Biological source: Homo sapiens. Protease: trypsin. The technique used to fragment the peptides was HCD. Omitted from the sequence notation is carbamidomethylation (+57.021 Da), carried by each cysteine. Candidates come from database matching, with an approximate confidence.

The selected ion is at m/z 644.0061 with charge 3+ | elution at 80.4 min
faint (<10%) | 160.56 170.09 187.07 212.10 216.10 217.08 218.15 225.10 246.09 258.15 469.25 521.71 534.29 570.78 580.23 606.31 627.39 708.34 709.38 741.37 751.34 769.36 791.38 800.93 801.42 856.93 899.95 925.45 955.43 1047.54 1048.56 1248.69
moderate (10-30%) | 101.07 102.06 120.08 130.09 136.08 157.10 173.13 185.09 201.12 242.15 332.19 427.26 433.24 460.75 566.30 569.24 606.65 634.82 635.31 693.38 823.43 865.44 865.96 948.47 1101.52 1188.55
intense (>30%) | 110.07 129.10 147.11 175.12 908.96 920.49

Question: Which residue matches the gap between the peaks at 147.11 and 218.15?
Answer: The peaks are 71.04 apart, matching alanine (A) with residue mass 71.04.

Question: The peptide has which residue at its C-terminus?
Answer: The residue is lysine (K).

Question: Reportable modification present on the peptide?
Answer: No, nothing to report.

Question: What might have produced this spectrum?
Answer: ISESQHSLKPNYLSQAK
Certainty: very strong, 99%

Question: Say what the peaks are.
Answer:
ion	m/z
y1-H2O	129.10
y8	920.49
imm H	110.07
y16++	908.96
y1	147.11
y8++	460.75
y15++	865.44
imm Y	136.08
a2	173.13
y1-NH3	130.09
b2	201.12
imm Q	101.07
y4	433.24
y12++	693.38
y7	823.43
imm E	102.06
y16+++	606.31
b15++	856.93
b7-H2O	751.34
internal SE	217.08
y6	709.38
b7	769.36
y2	218.15
internal HS	225.10
internal PN	212.10
y11	1248.69
y14++	800.93
y14+++	534.29
y16-H2O++	899.95
internal SQ	216.10